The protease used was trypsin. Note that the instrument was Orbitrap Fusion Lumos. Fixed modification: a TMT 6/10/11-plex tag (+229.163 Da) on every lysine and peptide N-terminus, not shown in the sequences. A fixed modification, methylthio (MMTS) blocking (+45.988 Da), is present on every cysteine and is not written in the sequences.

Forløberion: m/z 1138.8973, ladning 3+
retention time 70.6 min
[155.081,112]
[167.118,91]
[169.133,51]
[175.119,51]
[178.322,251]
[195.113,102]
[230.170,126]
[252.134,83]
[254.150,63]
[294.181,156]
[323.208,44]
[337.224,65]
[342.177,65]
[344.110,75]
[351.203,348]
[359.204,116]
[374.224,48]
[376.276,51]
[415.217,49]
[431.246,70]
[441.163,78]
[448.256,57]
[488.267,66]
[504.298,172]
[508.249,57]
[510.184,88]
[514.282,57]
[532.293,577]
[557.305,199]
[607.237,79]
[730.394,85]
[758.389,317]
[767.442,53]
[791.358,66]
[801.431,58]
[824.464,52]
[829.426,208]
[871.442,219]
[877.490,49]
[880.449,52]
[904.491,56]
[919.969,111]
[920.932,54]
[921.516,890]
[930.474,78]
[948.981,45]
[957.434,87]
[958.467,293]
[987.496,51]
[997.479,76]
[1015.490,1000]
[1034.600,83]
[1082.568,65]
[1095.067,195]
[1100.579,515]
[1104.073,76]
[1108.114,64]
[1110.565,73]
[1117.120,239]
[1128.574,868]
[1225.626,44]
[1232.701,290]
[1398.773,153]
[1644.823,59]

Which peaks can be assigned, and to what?
175.12: y1 | 359.20: y3 | 557.31: y5 | 767.44: y7 | 824.46: y8 | 921.52: y9 | 1034.60: y10 | 1232.70: y12 | 374.22: b2 | 431.25: b3 | 532.29: b4 | 758.39: b6 | 829.43: b7 | 958.47: b8 | 1015.49: b9 | 1128.57: b10 | 1225.63: b11 | 342.18: y3-NH3 | 904.49: y9-NH3 | 1398.77: y14-H3PO4 | 1644.82: y16-H3PO4 | 871.44: y17-H3PO4++ | 919.97: y18-H3PO4++ | 1095.07: y22-H3PO4++ | 514.28: b4-H2O | 1110.57: b10-H2O | 504.30: a4 | 730.39: a6 | 801.43: a7 | 930.47: a8 | 987.50: a9 | 1100.58: a10 | 155.08: int. GP | 167.12: int. PP-CO | 195.11: int. PP | 252.13: int. GPP | 254.15: int. PVG | 294.18: int. PPV | 344.11: int. PPC | 351.20: int. PPVG | 441.16: int. PPPC | 448.26: int. PPVGP | 230.17: tag ion

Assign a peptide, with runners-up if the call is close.
#1 GSGTPEAEGLPPVGPPPCPS[Phospho]PTLPGPLPTPSR, firm

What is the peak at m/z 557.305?
mz=557.305; ion=y5; description=the last 5 residues (PTPSR), charge 1+

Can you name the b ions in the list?
b2, b3, b4, b6, b7, b8, b9, b10 and b11.

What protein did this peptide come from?
calcium/calmodulin-dependent protein kinase (Camk2b, Q5SVJ0), residues 503 to 534.